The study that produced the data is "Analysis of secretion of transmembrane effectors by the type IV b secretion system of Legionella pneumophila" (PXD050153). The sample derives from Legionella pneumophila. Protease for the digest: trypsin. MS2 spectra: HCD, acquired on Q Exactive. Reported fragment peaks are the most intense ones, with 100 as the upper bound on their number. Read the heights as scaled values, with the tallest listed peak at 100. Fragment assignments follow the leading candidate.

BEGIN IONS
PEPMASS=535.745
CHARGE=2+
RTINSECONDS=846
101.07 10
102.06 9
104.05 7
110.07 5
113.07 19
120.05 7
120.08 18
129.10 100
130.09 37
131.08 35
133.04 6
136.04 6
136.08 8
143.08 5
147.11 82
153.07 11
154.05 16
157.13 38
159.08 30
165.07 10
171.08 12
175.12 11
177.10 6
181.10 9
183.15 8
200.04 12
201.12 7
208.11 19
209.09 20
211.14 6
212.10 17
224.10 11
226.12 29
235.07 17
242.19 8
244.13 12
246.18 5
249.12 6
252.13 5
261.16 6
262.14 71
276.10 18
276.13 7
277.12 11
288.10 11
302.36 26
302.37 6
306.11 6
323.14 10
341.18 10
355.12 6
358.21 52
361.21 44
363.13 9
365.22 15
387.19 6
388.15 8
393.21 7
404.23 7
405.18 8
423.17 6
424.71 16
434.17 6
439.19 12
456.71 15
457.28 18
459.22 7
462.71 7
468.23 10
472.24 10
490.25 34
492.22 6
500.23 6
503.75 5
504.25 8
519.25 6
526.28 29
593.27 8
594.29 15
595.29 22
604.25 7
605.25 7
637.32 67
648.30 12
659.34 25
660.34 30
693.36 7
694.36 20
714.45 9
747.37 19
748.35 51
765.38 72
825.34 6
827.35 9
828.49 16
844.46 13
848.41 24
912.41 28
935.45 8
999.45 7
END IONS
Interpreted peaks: y1 147.11 | y2 262.14 | y3 361.21 | y4 490.25 | y5 637.32 | y6 765.38 | y7 912.41 | y7(2+) 456.71 | y8 999.45 | y8(2+) 500.23 | b2 159.08 | b3 306.11 | b4 434.17 | y1-H2O 129.10 | y1-NH3 130.09 | y2-H2O 244.13 | y4-H2O 472.24 | y6-H2O 747.37 | y6-NH3 748.35 | y7-CH4SO 848.41 | y7-CH4SO(2+) 424.71 | y8-CH4SO 935.45 | y8-CH4SO(2+) 468.23 | b3-H2O 288.10 | a2 131.08 | prec-CH4SO(2+) 503.75 | int SM(+15.99)Q 363.13 | int QFE 405.18 | int M(+15.99)QF 423.17 | int QFEV 504.25 | imm. Q 101.07 | imm. E 102.06 | imm. M 104.05 | imm. F 120.08
Candidate peptides:
1. ASM(+15.99)QFEVDK, very strong
Intensity explained: 52%
Backbone bonds with an ion: 8 of 8
Observed mass: 1069.475 Da
Specificity: one end was not made by the enzyme